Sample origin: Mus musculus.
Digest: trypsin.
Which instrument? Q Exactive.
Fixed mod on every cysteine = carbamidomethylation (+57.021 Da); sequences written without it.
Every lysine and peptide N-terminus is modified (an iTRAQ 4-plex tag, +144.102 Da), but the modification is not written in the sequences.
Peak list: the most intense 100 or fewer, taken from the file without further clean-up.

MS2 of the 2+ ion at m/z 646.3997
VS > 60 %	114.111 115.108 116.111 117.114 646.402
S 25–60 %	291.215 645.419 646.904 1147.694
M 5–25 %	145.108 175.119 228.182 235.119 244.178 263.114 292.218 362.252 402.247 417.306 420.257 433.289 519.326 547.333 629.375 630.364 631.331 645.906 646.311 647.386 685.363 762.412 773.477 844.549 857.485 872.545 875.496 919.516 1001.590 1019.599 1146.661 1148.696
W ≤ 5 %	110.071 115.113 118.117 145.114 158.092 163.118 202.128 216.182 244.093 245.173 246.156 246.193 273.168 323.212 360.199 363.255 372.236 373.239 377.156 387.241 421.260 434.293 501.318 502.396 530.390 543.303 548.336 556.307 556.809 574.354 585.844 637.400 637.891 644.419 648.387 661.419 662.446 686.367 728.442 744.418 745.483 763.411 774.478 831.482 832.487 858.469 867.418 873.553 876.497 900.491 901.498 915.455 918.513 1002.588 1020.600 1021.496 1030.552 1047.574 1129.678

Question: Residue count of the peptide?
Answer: 7 residues in total.

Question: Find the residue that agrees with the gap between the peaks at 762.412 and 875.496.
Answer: gap=113.084; residue=leucine or isoleucine (L/I); residue mass=113.084

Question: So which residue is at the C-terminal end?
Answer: K, lysine.

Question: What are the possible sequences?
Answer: KLDQVEK
Confidence: fairly high

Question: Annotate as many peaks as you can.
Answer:
mz,ion
114.111,tag reporter
115.108,tag reporter
115.113,tag reporter
116.111,tag reporter
117.114,tag reporter
118.117,tag reporter+i
145.108,whole tag
291.215,y1
292.218,y1+i
387.241,b4(2+)
402.247,y2-H2O
417.306,b1
420.257,y2
421.260,y2+i
501.318,y3-H2O
502.396,a2
519.326,y3
530.390,b2
629.375,y4-H2O
630.364,y4-NH3
637.400,p-H2O(2+)
637.891,p-NH3(2+)
646.402,p(2+)
646.904,p(2+)+i
745.483,a4
762.412,y5
763.411,y5+i
773.477,b4
774.478,b4+i
844.549,a5
857.485,y6-H2O
858.469,y6-NH3
872.545,b5
873.553,b5+i
875.496,y6
876.497,y6+i
1001.590,b6
1002.588,b6+i

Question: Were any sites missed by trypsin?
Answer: The enzyme failed to cut after K1, giving a count of 1.

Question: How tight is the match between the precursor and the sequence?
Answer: Against the calculated m/z of 646.4009, the error is -1.9 ppm.

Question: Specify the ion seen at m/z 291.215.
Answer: The m/z 291.215 peak is y1, meaning the last residue (K), charge 1+.